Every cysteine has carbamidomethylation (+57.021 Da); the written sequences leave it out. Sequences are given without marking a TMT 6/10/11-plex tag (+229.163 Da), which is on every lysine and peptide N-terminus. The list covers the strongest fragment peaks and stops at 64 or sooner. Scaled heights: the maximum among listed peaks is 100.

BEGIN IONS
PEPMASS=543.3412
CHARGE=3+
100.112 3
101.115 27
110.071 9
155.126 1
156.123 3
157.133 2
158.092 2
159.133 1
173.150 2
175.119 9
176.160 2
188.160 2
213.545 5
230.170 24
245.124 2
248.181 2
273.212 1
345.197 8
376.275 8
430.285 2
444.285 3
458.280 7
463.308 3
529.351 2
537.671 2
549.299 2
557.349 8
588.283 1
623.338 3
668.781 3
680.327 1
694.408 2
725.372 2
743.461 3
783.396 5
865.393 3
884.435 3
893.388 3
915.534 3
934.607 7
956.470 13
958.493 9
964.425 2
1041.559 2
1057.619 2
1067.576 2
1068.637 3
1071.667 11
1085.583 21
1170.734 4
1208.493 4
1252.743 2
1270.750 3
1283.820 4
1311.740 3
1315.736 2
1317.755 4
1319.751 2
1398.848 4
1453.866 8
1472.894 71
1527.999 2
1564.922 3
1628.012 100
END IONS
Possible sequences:
- DLVHSNKK (very high, 99%)
Modified residues: only the fixed ones
Precursor mass error: -0.5 ppm
Backbone bonds with an ion: 5 of 7
From protein: Thyroid hormone receptor-associated protein 3 (THRAP3, Q9Y2W1)
Location: 596-603
Organism: Homo sapiens
Observed mass: 1627.002 Da
Stretches of unproven order: S5-K7
Peak labels: 376.275 y1, 934.607 y4, 1071.667 y5, 1170.734 y6, 1283.820 y7, 345.197 b1, 458.280 b2, 557.349 b3, 694.408 b4, 1252.743 b7, 430.285 a2, 529.351 a3, 537.671 precursor-NH3+++, 1628.012 precursor, 110.071 Imm-H, 230.170 intact tag

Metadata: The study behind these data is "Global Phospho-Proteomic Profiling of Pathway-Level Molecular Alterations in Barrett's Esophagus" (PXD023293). The sample material stems from Homo sapiens. The peptides come from proteins digested with trypsin. The mass spectrometer was Q Exactive HF-X. These are deconvoluted peaks, so an ion of higher charge, the precursor included, can appear at its 1+ m/z.